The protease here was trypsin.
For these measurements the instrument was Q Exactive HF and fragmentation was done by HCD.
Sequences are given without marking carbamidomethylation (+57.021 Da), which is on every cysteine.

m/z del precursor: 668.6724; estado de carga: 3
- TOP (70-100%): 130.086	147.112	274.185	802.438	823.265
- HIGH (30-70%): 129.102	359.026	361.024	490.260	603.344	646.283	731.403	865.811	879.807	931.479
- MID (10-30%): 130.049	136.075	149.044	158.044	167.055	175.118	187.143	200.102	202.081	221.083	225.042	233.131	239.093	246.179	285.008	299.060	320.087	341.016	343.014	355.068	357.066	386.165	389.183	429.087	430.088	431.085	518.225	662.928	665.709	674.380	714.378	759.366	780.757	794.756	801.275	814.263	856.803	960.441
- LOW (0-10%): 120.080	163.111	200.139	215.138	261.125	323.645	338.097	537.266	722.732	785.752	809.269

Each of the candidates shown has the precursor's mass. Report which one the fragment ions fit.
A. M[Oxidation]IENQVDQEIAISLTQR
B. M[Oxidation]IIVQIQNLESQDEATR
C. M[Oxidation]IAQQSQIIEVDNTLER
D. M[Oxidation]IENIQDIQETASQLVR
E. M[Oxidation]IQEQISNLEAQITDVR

Option E. Matched b and y ions: 2 for A, 2 for B, 2 for C, 3 for D and 13 for E.

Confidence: 99%
Peaks accounted for:
175.118,y1
274.185,y2
490.260,y4
603.344,y5
731.403,y6
802.438,y7
931.479,y8
261.125,b2
389.183,b3
518.225,b4
646.283,b5
759.366,b6
960.441,b8
714.378,y6-NH3
233.131,a2
386.165,internal-QEQ